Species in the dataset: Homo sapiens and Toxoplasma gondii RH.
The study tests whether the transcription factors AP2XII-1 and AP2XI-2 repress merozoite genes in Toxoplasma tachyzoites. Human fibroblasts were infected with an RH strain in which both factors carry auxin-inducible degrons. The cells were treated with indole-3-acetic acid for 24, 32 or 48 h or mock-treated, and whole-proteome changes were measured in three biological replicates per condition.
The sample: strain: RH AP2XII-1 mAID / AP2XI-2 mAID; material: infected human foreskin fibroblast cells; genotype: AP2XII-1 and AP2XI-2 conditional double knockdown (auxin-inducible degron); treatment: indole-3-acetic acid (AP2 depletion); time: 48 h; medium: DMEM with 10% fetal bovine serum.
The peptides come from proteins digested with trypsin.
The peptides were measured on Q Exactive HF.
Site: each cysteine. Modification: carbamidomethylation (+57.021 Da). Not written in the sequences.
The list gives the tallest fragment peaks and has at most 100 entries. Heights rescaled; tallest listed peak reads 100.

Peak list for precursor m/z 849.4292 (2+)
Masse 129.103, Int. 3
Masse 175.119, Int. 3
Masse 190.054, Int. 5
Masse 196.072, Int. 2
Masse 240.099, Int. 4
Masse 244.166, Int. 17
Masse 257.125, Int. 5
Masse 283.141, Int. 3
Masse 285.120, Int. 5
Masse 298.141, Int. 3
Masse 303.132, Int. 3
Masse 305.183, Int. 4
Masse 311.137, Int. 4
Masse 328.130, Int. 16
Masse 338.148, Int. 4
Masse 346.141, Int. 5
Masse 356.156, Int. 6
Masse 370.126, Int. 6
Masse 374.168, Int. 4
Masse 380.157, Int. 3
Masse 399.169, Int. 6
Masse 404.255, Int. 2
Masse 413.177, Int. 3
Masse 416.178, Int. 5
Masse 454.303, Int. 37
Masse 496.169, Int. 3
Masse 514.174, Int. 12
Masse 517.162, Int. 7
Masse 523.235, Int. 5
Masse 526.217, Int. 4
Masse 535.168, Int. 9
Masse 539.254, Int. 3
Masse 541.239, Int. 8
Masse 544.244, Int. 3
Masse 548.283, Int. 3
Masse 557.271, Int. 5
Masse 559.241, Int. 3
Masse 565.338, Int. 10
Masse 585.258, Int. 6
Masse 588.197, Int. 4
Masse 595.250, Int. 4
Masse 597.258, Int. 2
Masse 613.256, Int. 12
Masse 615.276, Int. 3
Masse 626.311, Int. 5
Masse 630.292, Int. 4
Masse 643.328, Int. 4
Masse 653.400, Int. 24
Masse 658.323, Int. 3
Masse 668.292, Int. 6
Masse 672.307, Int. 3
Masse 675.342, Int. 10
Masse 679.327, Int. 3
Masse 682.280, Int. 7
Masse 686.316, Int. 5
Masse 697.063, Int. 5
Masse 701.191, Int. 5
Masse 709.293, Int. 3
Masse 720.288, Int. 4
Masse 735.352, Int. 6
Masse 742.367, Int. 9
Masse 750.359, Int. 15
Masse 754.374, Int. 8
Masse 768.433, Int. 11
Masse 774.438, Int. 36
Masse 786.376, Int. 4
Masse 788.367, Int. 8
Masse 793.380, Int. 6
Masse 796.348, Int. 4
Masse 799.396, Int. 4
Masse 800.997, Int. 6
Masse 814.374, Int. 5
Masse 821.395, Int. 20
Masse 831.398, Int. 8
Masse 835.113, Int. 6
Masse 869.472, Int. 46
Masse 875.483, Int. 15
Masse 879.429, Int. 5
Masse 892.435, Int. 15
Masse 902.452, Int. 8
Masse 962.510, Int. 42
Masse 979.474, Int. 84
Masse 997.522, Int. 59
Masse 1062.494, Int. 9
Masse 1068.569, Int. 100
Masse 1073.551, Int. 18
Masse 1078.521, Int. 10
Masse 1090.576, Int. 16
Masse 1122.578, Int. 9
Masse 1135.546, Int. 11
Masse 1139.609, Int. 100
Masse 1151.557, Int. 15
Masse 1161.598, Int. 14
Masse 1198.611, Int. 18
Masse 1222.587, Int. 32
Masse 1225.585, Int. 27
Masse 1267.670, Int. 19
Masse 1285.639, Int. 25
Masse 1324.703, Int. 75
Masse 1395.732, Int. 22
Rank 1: GSSAAGQAAQTDAQPLPK (confident)
Formula: C70H116N22O27
Calculated mass: 1696.8380 Da
Explained intensity: 45%
Backbone bonds with an ion: 11 of 17
Protein: Rhoptry neck protein RON5 (TGRH88_050950, A0A7J6JVV9)
Position in protein: 1300-1317
Assigned peaks:
129.103  y1-H2O
244.166  y2
257.125  int AGQ
285.120  b4-H2O
303.132  b4
356.156  b5-H2O
374.168  b5
413.177  b6-H2O
416.178  int AQTD
454.303  y4
541.239  b7-H2O
559.241  b7
565.338  y5-NH3
613.256  b8-NH3
630.292  b8
653.400  y6
768.433  y7
869.472  y8
997.522  y9
1068.569  y10
1122.578  y11-NH3
1139.609  y11
1267.670  y12
1324.703  y13
1395.732  y14